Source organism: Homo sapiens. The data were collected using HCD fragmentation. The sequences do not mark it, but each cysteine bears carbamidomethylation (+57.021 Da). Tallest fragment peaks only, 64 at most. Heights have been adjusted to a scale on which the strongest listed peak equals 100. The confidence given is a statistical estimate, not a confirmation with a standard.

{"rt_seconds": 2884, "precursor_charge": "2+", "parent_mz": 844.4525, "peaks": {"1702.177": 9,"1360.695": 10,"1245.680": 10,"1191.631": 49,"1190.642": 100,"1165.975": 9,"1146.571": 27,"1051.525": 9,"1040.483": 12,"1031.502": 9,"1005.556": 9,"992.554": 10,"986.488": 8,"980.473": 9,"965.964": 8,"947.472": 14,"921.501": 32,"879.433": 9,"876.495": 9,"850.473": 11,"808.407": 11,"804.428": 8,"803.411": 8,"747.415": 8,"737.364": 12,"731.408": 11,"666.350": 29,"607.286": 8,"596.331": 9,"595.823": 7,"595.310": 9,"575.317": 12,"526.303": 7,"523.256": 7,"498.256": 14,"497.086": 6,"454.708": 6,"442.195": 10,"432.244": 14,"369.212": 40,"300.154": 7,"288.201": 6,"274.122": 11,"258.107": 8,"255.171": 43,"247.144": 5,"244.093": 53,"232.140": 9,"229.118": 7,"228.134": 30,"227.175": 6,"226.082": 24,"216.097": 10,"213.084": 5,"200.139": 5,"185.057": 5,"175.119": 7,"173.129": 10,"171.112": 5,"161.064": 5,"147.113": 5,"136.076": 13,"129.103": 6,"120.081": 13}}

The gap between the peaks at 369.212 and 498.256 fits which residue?
A residue mass of 129.043, that of glutamate (E), matches the observed gap of 129.044.

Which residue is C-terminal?
Lysine, symbol K.

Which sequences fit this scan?
[Acetyl]-VINEPTAAALAYGLDK, probability 0.99

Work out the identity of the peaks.
y1-H2O 129.103
imm(Y) 136.076
y1 147.113
a2 227.175
b2 255.171
b3 369.212
y4 432.244
internal NEPT 442.195
b4 498.256
b5 595.310
y12^2+ 595.823
y6 666.350
y8 850.473
y9 921.501
y10 992.554
y12 1190.642